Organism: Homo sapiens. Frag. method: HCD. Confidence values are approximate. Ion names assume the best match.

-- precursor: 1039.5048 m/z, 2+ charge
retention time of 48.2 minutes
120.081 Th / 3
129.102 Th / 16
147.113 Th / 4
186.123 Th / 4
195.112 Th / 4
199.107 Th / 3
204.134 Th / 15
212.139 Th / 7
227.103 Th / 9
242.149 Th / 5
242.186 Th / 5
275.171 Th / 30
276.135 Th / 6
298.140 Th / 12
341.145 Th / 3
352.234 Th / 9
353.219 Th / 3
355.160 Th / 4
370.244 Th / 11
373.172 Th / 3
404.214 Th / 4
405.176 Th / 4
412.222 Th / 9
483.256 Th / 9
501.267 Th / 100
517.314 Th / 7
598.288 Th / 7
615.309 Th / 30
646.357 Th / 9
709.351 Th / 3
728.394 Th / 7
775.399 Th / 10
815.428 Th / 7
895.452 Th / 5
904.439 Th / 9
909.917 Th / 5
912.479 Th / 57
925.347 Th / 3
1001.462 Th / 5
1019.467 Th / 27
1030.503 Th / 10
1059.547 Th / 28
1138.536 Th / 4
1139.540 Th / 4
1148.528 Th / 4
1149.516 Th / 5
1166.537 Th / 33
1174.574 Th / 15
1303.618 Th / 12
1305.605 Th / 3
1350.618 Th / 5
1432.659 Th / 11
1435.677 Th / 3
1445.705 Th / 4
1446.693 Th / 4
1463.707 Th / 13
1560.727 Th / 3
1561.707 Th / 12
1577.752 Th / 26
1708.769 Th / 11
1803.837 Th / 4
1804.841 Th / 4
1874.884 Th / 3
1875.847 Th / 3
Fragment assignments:
mz,ion
147.113,y1
204.134,y2
275.171,y3
404.214,y4
501.267,y5
615.309,y6
728.394,y7
815.428,y8
912.479,y9
1059.547,y10
1174.574,y11
1303.618,y12
1432.659,y13
1561.707,y14
1708.769,y15
242.186,b2
370.244,b3
517.314,b4
646.357,b5
775.399,b6
904.439,b7
1019.467,b8
1166.537,b9
1350.618,b11
1463.707,b12
1577.752,b13
1803.837,b15
1874.884,b16
129.102,y1-H2O
186.123,y2-H2O
483.256,y5-H2O
598.288,y6-NH3
895.452,y9-NH3
909.917,y16-H2O++
352.234,b3-H2O
353.219,b3-NH3
1001.462,b8-H2O
1148.528,b9-H2O
1149.516,b9-NH3
1445.705,b12-H2O
1560.727,b13-NH3
1138.536,a9
1030.503,p-H2O++
199.107,internal PE-CO
227.103,internal PE
242.149,internal LQ
276.135,internal QF
298.140,internal PEA
341.145,internal NPE
355.160,internal PEAG
405.176,internal QFE
412.222,internal PSLN
120.081,Imm-F
1139.540,a9 iso1
1804.841,b15 iso1
Proposed sequence: KLQFEEEDFPSLNPEAGK, 99%
PTMs: none; Formula: C93H140N22O32; Error: -2.6 ppm; Backbone bonds with an ion: 16 of 17; Protein match: Vasculin-like protein 1 (GPBP1L1, Q9HC44); Protein positions: 151-168; Taxon: Homo sapiens; Order not fixed by the main ion series: K1-L2